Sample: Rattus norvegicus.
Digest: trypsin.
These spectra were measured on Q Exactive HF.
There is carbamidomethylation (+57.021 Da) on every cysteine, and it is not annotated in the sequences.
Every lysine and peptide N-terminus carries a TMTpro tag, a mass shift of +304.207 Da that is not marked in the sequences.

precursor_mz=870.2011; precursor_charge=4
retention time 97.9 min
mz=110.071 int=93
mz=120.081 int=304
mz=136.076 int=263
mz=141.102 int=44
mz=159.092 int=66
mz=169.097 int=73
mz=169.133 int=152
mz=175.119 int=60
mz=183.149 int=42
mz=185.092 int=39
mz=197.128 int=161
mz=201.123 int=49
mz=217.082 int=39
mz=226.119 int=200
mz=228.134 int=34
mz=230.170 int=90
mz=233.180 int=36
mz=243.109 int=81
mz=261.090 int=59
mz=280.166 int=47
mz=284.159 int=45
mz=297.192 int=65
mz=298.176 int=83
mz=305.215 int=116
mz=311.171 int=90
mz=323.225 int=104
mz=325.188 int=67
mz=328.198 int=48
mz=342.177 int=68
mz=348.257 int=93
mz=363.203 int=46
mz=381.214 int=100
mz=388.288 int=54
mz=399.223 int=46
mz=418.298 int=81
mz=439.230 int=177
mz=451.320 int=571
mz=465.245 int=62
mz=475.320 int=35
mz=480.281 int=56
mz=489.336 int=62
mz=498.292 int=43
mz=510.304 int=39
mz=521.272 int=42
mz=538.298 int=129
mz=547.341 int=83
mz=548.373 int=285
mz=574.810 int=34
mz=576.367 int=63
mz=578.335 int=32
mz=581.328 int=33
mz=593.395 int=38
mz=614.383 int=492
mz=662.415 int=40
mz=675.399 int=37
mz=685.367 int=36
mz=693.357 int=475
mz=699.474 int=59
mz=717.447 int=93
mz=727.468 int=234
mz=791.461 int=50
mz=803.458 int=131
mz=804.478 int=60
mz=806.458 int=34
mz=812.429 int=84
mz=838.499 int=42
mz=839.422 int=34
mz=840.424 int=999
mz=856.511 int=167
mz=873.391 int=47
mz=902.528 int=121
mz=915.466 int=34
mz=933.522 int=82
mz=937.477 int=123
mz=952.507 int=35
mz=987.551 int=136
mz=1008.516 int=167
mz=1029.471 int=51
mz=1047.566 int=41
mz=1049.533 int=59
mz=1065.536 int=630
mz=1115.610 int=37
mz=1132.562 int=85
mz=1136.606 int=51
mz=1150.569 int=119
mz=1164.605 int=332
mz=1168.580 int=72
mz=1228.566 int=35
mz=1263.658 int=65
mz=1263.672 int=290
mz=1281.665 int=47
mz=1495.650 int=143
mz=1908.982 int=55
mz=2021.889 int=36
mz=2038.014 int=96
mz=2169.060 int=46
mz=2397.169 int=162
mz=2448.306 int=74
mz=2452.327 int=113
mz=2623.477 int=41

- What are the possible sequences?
  CLDFPAGVVPVTTVTAEDDAQMELYK
Confidence in the match: 0.99

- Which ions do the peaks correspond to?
  120.08 = immonium F; 136.08 = immonium Y; 141.10 = internal PA-CO; 169.10 = internal PA; 169.13 = internal VP-CO; 197.13 = internal VP; 201.12 = internal VT; 226.12 = internal PAG; 228.13 = internal AGV; 261.09 = internal ME; 280.17 = internal PVT-H2O; 298.18 = internal PVT; 305.22 = whole tag; 325.19 = internal PAGV; 399.22 = internal PVTT; 451.32 = y1; 465.25 = b1; 498.29 = internal PVTTV; 578.34 = b2; 614.38 = y2; 693.36 = b3; 727.47 = y3; 812.43 = a4; 838.50 = y4-H2O; 840.42 = b4; 856.51 = y4; 937.48 = b5; 987.55 = y5; 1008.52 = b6; 1065.54 = b7; 1115.61 = y6; 1136.61 = a8; 1164.61 = b8; 1263.67 = b9

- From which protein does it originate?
  Fatty-acid amide hydrolase 1 (Faah, P97612), residues 499 to 524.